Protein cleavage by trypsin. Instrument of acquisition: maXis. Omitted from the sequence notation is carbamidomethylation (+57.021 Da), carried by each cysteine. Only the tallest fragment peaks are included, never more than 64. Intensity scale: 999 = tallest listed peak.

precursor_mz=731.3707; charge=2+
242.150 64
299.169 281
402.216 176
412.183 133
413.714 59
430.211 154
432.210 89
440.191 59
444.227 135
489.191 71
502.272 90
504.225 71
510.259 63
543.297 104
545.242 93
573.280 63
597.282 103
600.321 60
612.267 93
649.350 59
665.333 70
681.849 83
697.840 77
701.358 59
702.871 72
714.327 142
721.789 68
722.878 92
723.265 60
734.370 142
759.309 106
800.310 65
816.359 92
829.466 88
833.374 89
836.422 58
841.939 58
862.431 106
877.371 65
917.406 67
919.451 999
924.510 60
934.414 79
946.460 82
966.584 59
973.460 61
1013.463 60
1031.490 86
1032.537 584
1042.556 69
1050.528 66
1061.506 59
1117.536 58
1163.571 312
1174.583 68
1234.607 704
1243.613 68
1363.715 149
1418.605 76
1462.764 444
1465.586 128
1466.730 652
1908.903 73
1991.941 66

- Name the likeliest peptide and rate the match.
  {"VQAMLGQSTEELR": 0.99}

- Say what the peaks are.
  734.370 (y6) | 862.431 (y7) | 919.451 (y8) | 1032.537 (y9) | 1163.571 (y10) | 1234.607 (y11) | 681.849 (y12++) | 299.169 (b3) | 430.211 (b4) | 543.297 (b5) | 600.321 (b6) | 573.280 (y10-H2O++) | 402.216 (a4) | 444.227 (int(QAML))

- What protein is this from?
  Apolipoprotein E (APOE, P02649), residues 140 to 152.

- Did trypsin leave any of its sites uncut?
  Missed cleavages: none.

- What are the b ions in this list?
  b3, b4, b5 and b6.